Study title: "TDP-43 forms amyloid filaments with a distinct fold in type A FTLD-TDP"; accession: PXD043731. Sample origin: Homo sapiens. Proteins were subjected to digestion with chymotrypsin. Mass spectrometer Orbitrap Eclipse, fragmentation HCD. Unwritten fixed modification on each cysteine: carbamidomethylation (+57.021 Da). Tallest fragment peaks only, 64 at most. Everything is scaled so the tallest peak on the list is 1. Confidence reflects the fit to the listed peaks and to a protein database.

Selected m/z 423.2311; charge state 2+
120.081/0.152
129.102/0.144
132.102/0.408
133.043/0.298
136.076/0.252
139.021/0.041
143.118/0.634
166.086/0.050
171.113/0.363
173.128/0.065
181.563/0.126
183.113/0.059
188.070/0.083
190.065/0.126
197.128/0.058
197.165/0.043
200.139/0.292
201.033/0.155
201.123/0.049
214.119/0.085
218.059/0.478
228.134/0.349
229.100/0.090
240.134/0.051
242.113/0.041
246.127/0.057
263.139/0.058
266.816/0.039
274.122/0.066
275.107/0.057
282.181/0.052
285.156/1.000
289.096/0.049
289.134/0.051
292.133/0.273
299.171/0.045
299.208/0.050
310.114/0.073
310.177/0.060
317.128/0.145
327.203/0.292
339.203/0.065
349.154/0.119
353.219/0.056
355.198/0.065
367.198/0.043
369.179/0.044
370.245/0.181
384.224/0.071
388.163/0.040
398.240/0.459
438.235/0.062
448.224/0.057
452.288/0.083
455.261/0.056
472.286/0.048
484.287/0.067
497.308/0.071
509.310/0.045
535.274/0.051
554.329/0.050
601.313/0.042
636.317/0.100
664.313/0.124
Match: AVNLVGCL
Certainty: 0.90
Lower-ranked matches: VGQIVGLC - 0.05
The evidence is split between these peptides.
Elemental formula: C36H64N10O11S
Theoretical neutral mass: 844.4477 Da
Error: -0.0 ppm
Cleavages seen: 6 of 7
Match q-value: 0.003
From protein: Secretory carrier-associated membrane protein 5 (SCAMP5, Q8TAC9)
Neutral mass: 844.448 Da
Labelled peaks (top candidate): 132.102 is y1 +L; 292.133 is y2 +C; 349.154 is y3 +G; 448.224 is y4 +V; 171.113 is b2 +AV; 285.156 is b3 +N; 398.240 is b4 +L; 497.308 is b5 +V; 554.329 is b6 +G; 274.122 is y2-H2O; 143.118 is a2; 370.245 is a4; 317.128 is int(VGC); 327.203 is int(VNL); 384.224 is int(NLVG); 133.043 is imm(C(cam))